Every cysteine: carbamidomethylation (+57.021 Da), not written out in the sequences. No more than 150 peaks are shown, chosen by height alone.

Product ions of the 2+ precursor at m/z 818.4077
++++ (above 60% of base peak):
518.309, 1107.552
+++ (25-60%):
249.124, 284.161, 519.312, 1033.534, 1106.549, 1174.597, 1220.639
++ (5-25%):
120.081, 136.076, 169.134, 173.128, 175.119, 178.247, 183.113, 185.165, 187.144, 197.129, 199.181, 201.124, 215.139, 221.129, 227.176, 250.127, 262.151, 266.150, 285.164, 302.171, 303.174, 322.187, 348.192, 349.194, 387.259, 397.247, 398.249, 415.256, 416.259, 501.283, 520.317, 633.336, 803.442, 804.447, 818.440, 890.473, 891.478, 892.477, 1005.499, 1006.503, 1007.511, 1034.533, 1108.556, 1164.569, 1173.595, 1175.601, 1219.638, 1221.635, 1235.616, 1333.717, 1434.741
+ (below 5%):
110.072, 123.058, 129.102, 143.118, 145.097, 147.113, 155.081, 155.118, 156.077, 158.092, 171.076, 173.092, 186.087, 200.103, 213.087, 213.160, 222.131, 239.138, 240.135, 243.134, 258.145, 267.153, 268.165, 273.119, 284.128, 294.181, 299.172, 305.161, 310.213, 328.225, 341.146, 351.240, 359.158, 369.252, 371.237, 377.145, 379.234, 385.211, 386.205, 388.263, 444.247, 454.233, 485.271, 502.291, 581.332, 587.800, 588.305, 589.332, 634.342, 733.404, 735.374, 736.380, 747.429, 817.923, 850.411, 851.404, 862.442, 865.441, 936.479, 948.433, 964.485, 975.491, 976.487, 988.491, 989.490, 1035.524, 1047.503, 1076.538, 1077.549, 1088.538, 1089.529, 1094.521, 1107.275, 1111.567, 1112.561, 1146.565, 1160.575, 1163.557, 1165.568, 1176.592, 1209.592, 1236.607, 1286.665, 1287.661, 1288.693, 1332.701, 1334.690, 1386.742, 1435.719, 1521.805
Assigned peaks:
y_1 +R 175.119
y_2 +S 262.151
y_5 +IVD 589.332
y_7 +FE 865.441
y_8 +A 936.479
y_9 +P 1033.534
y_10 +M 1164.569
y_12 +GI 1334.690
b_2 +AT 173.092
b_4 +EG 359.158
b_11 1160.575
y_1-NH3 158.092
y_10-H2O 1146.565
b_2-H2O 155.081
b_3-H2O 284.128
b_4-H2O 341.146
b_5-H2O 454.233
a_2 145.097
immonium F 120.081
y_9+i 1034.533
y_10+i 1165.568
Candidates, best first: {"ATEGIMPAFEIVDSR": 0.90}
Mods: none
Calculated monoisotopic mass: 1634.7974 Da
Share of listed intensity explained: 10%
Cleavages seen: 11 of 14
Further peaks fit a co-eluting peptide: ISTLITDSGIDPVFR, 2+, precursor 817.45. Ions: b_2 201.124, b_3 302.171, y_2 322.187, b_4 415.256, y_4 518.309, y_5 633.336, y_7 803.442, y_8 890.473, y_9 1005.499, y_10 1106.549, y_11 1219.638

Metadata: The sample under study is from Moorella thermoacetica ATCC 39073. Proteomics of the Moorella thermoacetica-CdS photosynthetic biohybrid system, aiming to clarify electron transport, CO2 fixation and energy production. Sample details: strain: ATCC 39073. enzyme=trypsin. The peptide ions were fragmented by HCD; the mass spectrometer was Orbitrap Fusion Lumos.